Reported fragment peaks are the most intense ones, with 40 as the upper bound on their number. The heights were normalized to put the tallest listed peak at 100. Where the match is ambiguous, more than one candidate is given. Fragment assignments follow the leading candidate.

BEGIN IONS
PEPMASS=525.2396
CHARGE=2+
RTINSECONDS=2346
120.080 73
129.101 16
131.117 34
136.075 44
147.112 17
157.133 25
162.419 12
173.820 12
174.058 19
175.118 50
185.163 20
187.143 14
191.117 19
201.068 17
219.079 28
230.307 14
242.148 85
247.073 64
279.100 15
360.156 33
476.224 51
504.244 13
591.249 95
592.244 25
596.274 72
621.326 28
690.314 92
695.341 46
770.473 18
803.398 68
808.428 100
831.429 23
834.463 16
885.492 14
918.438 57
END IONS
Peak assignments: 175.118 -> y1; 476.224 -> y3; 591.249 -> y4; 690.314 -> y5; 803.398 -> y6; 918.438 -> y7; 247.073 -> b2; 360.156 -> b3; 219.079 -> a2
Proposed sequence: MDLVDWDR 0.99
Mods: none
Calculated monoisotopic mass: 1048.4648 Da
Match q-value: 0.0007
Order taken from the database: W6-D7

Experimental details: Proteins were digested with trypsin. Acquired on Orbitrap Exploris 480 with HCD.